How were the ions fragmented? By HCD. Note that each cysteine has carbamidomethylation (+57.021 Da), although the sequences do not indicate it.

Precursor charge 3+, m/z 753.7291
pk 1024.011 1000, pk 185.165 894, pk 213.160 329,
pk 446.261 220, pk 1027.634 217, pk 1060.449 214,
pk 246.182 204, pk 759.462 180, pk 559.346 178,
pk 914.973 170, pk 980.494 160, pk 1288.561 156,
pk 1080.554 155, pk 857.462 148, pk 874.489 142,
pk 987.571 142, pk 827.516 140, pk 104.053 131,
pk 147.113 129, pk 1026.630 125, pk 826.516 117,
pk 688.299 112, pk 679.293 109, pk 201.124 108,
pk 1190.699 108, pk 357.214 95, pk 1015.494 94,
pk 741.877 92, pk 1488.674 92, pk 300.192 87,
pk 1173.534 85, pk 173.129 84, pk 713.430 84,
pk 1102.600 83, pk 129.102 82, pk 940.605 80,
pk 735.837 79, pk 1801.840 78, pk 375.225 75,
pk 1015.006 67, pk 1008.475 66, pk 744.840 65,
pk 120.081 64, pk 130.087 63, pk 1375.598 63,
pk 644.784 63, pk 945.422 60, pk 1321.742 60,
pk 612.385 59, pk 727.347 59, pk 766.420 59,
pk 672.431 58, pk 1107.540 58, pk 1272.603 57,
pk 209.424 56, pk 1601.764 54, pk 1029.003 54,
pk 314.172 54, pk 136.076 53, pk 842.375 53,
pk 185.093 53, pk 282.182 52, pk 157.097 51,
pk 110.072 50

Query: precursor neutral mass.
2258.165 Da = 3 × (m/z − 1.00728).

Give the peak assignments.
104.053 (imm M), 129.102 (y1-18), 130.087 (y1-17), 147.113 (y1), 173.129 (int. LS-28), 185.165 (a2), 201.124 (int. LS), 213.160 (b2), 246.182 (y2), 282.182 (b3-18), 300.192 (b3), 314.172 (int. IAE), 357.214 (y3-18), 375.225 (y3), 446.261 (y4), 559.346 (y5), 672.431 (y6), 759.462 (y7), 857.462 (y15^2), 874.489 (y8), 914.973 (y16^2), 980.494 (y17^2), 987.571 (y9), 1015.006 (y18-18^2), 1015.494 (y18-17^2), 1024.011 (y18^2), 1080.554 (y19^2), 1102.600 (y10), 1272.603 (b11)

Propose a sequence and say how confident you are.
  VLSMDNNRNLDLDSIIAEVK | 99%

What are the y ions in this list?
y1, y2, y3, y4, y5, y6, y7, y8, y9, y10, y15, y16, y17, y18 and y19.

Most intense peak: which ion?
m/z 1024.011: y18^2, the last 18 residues (SMDNNRNLDLDSIIAEVK), charge 2+.

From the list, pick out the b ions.
b2, b3 and b11.